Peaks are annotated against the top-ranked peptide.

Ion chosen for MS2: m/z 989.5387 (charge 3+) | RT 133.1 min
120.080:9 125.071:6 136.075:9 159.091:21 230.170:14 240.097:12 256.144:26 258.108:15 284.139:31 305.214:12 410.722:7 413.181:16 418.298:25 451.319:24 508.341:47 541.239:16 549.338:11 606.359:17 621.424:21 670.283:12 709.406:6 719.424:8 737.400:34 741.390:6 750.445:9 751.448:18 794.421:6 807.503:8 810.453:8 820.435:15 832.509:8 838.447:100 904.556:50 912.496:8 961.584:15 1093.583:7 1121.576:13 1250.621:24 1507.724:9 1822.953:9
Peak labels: imm. W = 159.091, int EQ-H2O = 240.097, int PW-CO = 256.144, int EQ = 258.108, int PW = 284.139, tag ion = 305.214, int PWE = 413.181, b_1 = 418.298, y_1 = 451.319, y_2 = 508.341, int PWEQ = 541.239, b_2 = 549.338, b_3 = 606.359, y_3 = 621.424, int PWEQE = 670.283, a_4 = 709.406, b_4 = 737.400, y_4 = 807.503, a_5 = 810.453, b_5-H2O = 820.435, b_5 = 838.447, y_5 = 904.556, a_7 = 1093.583, b_7 = 1121.576, b_8 = 1250.621, b_10 = 1507.724
Proposed peptides:
#1 (tmtpro)-LMGMTPWEQELSLLEPWIGK(tmtpro) - 0.99
PTMs: a TMTpro tag on the N-terminus and a TMTpro tag on K20
Chemical formula: C125[13C]14H218N26[15N]4O36S2
Calculated monoisotopic mass: 2965.5943 Da
Mass error: +0.0 ppm
Matched intensity: 82%
Bond coverage: 13 of 19
Protein match: Rho guanine nucleotide exchange factor 1 (Arhgef1, Q61210)
Stretches of unproven order: P6-W7, Q9-E10, L11-E15

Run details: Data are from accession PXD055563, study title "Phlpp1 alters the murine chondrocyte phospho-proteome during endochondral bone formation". The material is from Mus musculus. Sample conditions: material: chondrocytes; extract: total protein (unenriched); fraction: 05. Digestion enzyme: trypsin. What were the spectra measured on? Orbitrap Fusion Lumos.